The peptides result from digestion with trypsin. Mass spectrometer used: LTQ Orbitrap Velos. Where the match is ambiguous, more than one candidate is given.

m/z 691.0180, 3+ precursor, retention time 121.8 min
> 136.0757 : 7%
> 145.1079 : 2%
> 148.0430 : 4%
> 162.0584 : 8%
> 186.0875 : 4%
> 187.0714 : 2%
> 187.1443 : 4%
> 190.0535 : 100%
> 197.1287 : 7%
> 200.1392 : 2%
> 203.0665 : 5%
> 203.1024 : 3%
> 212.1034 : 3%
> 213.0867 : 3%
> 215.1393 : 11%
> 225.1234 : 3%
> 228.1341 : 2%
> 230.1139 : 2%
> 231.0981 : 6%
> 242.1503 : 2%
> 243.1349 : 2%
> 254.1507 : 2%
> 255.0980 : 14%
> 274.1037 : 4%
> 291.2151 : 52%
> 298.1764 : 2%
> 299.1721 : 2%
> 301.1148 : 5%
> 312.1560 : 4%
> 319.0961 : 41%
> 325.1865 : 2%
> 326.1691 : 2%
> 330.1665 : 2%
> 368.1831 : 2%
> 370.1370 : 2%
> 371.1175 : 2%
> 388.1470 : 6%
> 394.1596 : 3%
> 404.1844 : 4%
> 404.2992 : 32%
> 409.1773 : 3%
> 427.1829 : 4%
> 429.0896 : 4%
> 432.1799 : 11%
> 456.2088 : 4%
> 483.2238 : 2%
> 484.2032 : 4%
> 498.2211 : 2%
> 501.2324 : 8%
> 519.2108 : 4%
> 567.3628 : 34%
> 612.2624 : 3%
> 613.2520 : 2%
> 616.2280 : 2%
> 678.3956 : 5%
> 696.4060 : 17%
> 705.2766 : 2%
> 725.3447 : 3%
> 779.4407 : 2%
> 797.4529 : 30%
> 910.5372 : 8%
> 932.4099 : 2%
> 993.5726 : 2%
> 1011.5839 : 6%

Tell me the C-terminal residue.
Lysine [K].

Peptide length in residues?
Peptide length = 16 residues.

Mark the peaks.
291.2151,y1
404.2992,y2
567.3628,y3
696.4060,y4
797.4529,y5
910.5372,y6
1011.5839,y7
190.0535,b1
319.0961,b2
432.1799,b3
519.2108,b4
705.2766,b6
932.4099,b8
678.3956,y4-H2O
779.4407,y5-H2O
993.5726,y7-H2O
255.0980,b2-CH4SO
368.1831,b3-CH4SO
616.2280,b5-H2O
162.0584,a1
404.1844,a3
186.0875,internal AN
187.0714,internal DA
187.1443,internal TL-CO
197.1287,internal TL-H2O
200.1392,internal NL-CO
203.0665,internal SD
203.1024,internal TE-CO
212.1034,internal QT-H2O
213.0867,internal TE-H2O
215.1393,internal TL
225.1234,internal EL-H2O
228.1341,internal NL
230.1139,internal QT
231.0981,internal TE
242.1503,internal LQ
243.1349,internal EL
274.1037,internal SDA
299.1721,internal ANL
301.1148,internal DAN
312.1560,internal ELS-H2O
330.1665,internal ELS
388.1470,internal SDAN
394.1596,internal TEY
136.0757,immonium Y
145.1079,intact tag

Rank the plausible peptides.
* [+42.0106]-M[+15.9949]ELSDANLQTLTEYLK[+144.1021]: very strong

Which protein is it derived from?
Exportin-2 (CSE1L, P55060), residues 1 to 16.

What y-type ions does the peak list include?
y1, y2, y3, y4, y5, y6 and y7.

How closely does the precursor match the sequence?
The computed m/z is 691.0177; the error is therefore +0.4 ppm.